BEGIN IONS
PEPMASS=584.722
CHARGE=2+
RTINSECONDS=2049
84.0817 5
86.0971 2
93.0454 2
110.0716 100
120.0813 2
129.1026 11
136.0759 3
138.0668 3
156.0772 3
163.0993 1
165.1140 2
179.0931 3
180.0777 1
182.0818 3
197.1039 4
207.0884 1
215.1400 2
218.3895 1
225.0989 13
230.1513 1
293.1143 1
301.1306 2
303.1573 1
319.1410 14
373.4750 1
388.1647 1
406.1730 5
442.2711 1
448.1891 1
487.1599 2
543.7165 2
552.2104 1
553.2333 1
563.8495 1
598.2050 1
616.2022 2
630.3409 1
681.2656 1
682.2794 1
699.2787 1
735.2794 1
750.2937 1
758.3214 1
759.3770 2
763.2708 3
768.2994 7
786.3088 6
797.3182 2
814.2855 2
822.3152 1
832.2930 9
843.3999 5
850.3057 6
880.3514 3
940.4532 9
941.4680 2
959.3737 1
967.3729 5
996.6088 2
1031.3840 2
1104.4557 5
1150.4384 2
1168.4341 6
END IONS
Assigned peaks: 182.0818 = y1 +Y | 319.1410 = y2 +H | 406.1730 = y3 +S | 553.2333 = y4 +F | 682.2794 = y5 +E | 797.3182 = y6 +D | 1031.3840 = y8 +SM(ox) | 225.0989 = b2 +HS | 487.1599 = b4 +M(ox)D | 616.2022 = b5 +E | 763.2708 = b6 +F | 850.3057 = b7 +S | 301.1306 = y2-H2O | 388.1647 = y3-H2O | 880.3514 = y7-CH4SO | 207.0884 = b2-H2O | 552.2104 = b5-CH4SO | 699.2787 = b6-CH4SO | 786.3088 = b7-CH4SO | 832.2930 = b7-H2O | 197.1039 = a2 | 735.2794 = a6 | 822.3152 = a7 | 1168.4341 = prec | 110.0716 = imm(H) | 120.0813 = imm(F) | 136.0759 = imm(Y)
Top candidate: HSM(ox)DEFSHY
ID confidence: high
Close rivals: n/a
PTMs: oxidation on M3
Calculated mass: 1167.4291 Da
Matched intensity: 68%
Bond coverage: 8 of 8
Measured neutral mass: 1167.429 Da
Residues whose order the peaks leave open: none

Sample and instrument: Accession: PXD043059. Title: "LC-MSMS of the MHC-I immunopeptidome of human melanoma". Origin (species): Homo sapiens. The sample: extract: MHC class I immunoprecipitated peptides. Peptides analyzed as is, no protease digest. The instrument was orbitrap.